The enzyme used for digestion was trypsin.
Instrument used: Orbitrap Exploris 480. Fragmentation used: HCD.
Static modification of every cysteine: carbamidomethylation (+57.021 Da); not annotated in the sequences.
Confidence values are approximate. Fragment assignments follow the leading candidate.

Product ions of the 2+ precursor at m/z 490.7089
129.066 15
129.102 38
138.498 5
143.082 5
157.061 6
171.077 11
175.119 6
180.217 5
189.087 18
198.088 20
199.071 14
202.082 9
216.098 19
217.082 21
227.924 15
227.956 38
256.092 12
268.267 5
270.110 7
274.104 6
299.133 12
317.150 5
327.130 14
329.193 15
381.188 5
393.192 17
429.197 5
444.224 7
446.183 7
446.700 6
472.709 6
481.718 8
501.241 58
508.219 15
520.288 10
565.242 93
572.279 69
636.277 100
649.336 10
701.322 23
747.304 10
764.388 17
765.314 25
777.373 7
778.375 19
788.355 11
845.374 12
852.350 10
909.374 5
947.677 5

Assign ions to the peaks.
175.119,y1 +R
393.192,y3 +M[Oxidation]A
508.219,y4 +D
565.242,y5 +G
636.277,y6 +A
765.314,y7 +E
852.350,y8 +S
909.374,y9 +G
129.066,b2 +AG
216.098,b3 +S
329.193,y3-CH4SO
444.224,y4-CH4SO
501.241,y5-CH4SO
572.279,y6-CH4SO
701.322,y7-CH4SO
747.304,y7-H2O
788.355,y8-CH4SO
845.374,y9-CH4SO
446.183,y9-H2O²⁺
198.088,b3-H2O
327.130,b4-H2O
189.087,internal-SE-CO
199.071,internal-SE-H2O
217.082,internal-SE
256.092,internal-GSE-H2O
274.104,internal-GSE

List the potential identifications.
* AGSEAGDM[Oxidation]AR (99%)

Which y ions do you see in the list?
y1, y3, y4, y5, y6, y7, y8 and y9.

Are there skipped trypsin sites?
Count: 0.

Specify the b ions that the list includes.
b2 and b3.